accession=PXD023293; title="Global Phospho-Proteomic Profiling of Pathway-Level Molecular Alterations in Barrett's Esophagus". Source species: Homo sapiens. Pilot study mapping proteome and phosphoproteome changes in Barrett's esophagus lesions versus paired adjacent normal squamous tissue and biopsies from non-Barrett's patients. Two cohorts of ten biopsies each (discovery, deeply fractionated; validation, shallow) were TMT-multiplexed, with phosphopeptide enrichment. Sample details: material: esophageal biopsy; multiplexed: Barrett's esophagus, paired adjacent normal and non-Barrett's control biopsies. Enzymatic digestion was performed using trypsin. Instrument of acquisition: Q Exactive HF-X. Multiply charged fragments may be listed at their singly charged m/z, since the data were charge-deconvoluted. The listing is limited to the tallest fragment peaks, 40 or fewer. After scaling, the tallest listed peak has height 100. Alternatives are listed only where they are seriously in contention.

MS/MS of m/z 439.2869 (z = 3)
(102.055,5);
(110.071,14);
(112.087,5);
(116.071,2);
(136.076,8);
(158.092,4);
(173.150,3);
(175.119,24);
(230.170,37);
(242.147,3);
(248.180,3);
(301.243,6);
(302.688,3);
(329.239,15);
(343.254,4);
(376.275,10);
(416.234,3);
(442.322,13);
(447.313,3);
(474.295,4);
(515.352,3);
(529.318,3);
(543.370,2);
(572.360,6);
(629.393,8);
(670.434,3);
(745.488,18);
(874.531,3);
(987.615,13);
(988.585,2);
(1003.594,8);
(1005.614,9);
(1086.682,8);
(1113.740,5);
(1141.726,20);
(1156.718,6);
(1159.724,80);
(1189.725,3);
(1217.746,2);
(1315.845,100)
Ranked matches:
1) [TMT6plex]-VIENVK[TMT6plex]R - fairly high, 90%
Modified residues: a TMT 6/10/11-plex tag on the N-terminus and a TMT 6/10/11-plex tag on K6
Formula: C53[13C]8H108N14[15N]2O15
Mass error: -0.0 ppm
Share of listed intensity explained: 58%
Residues the ladder does not order: N4-K6
Peak labels:
(102.055,5) = imm(E);
(110.071,14) = ?;
(112.087,5) = imm(R-NH3);
(116.071,2) = ?;
(136.076,8) = ?;
(158.092,4) = y1-NH3;
(173.150,3) = ?;
(175.119,24) = y1;
(230.170,37) = tag ion;
(242.147,3) = ?;
(248.180,3) = ?;
(301.243,6) = a1;
(302.688,3) = ?;
(329.239,15) = b1;
(343.254,4) = ?;
(376.275,10) = ?;
(416.234,3) = ?;
(442.322,13) = b2;
(447.313,3) = ?;
(474.295,4) = ?;
(515.352,3) = y2-NH3;
(529.318,3) = ?;
(543.370,2) = a3;
(572.360,6) = ?;
(629.393,8) = ?;
(670.434,3) = ?;
(745.488,18) = y4;
(874.531,3) = y5;
(987.615,13) = y6;
(988.585,2) = ?;
(1003.594,8) = ?;
(1005.614,9) = ?;
(1086.682,8) = ?;
(1113.740,5) = a6;
(1141.726,20) = b6;
(1156.718,6) = ?;
(1159.724,80) = ?;
(1189.725,3) = ?;
(1217.746,2) = ?;
(1315.845,100) = precursor